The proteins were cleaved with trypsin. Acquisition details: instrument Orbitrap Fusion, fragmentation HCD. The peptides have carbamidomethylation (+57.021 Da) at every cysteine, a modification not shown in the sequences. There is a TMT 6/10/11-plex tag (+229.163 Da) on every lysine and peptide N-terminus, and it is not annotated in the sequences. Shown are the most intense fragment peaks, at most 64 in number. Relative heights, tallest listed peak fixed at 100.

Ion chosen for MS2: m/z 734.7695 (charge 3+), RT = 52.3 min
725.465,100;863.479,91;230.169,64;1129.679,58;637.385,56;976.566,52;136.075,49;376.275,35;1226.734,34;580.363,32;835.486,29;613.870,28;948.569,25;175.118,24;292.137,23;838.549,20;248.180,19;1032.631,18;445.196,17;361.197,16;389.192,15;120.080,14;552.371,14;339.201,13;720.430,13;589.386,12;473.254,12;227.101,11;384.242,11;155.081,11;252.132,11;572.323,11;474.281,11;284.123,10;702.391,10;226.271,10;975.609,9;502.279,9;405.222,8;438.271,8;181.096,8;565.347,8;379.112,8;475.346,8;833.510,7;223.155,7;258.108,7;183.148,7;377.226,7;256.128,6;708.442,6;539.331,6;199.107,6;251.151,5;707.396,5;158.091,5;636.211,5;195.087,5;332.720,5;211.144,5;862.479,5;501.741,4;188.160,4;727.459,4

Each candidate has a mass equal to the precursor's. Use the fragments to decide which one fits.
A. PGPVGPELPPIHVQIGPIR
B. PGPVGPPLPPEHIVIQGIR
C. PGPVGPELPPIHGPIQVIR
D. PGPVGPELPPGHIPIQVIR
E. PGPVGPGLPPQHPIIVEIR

D - PGPVGPELPPGHIPIQVIR. Matched b and y ion counts: 11 for A, 4 for B, 12 for C, 14 for D and 4 for E.

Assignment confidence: near certain
Fragment assignments:
int. GP: 155.081
y1-NH3: 158.091
y1: 175.118
int. LP-CO: 183.148
int. GH: 195.087
int. PE-CO: 199.107
int. LP: 211.144
int. HI-CO: 223.155
int. PE: 227.101
whole tag: 230.169
int. HI: 251.151
int. PPG: 252.132
int. GPE: 284.123
int. PGH: 292.137
int. PIQ: 339.201
b2: 384.242
int. PPGH: 389.192
int. PGHI: 405.222
int. PIQV: 438.271
int. PPGHI: 502.279
a4: 552.371
y10++: 565.347
b4: 580.363
y11++: 613.870
b5: 637.385
y6-NH3: 708.442
y6: 725.465
b15-H2O++: 835.486
y7: 838.549
b7: 863.479
a8: 948.569
y8: 975.609
b8: 976.566
y9: 1032.631
y10: 1129.679
y11: 1226.734